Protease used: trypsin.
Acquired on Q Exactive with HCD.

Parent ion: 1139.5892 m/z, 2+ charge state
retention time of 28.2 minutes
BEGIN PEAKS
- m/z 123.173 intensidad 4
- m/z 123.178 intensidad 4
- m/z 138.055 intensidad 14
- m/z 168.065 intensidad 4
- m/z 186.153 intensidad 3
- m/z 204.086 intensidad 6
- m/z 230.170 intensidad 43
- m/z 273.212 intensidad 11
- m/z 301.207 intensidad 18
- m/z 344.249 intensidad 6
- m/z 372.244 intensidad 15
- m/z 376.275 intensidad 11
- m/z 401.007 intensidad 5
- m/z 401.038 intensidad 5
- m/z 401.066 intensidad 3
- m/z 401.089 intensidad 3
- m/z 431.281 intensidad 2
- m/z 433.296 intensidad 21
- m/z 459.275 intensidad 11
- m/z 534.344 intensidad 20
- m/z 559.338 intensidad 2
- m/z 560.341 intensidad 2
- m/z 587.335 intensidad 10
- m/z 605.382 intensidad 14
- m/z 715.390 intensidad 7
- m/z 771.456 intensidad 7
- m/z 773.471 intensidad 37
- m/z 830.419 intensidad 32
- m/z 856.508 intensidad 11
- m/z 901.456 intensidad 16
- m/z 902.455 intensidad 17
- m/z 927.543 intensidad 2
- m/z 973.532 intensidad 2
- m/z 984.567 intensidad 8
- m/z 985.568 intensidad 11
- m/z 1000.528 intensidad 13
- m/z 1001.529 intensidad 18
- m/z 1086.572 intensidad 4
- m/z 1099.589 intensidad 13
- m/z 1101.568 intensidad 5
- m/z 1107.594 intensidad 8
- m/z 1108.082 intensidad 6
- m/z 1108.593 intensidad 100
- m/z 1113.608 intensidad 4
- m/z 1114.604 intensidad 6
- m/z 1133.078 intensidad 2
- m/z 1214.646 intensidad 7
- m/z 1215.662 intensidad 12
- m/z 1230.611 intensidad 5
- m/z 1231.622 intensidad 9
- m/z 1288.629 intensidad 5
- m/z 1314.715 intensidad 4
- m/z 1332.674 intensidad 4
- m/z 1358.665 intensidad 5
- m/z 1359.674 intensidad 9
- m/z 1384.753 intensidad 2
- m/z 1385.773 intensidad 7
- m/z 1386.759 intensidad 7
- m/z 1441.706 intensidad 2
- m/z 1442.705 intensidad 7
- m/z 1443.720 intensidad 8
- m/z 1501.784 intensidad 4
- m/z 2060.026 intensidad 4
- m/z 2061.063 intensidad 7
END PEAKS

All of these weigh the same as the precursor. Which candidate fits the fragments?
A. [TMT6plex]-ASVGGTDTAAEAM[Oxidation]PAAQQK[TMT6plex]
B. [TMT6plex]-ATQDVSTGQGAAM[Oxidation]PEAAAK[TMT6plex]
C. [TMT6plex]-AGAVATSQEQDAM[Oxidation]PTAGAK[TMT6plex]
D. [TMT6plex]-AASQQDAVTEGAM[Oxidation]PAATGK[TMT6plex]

The answer is D. b and y ions that find a matching peak: 2 for A, 2 for B, 4 for C and 16 for D.

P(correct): 99%
Fragment matches: 230.170 is whole tag; 773.471 is y6; 830.419 is b6; 433.296 is y2; 534.344 is y3; 301.207 is b1; 902.455 is b7 iso1; 901.456 is b7; 372.244 is b2; 605.382 is y4; 1000.528 is b8; 376.275 is y1; 856.508 is y7-CH4SO; 273.212 is a1; 459.275 is b3; 587.335 is b4; 1107.594 is p-CH4SO²⁺; 984.567 is y9-CH4SO; 715.390 is b5; 344.249 is a2; 1358.665 is b12; 1101.568 is b9; 1230.611 is b10; 1113.608 is y10-CH4SO; 1384.753 is y13-CH4SO; 1441.706 is b13-CH4SO; 973.532 is y8-H2O; 431.281 is a3; 559.338 is a4; 927.543 is y8-CH4SO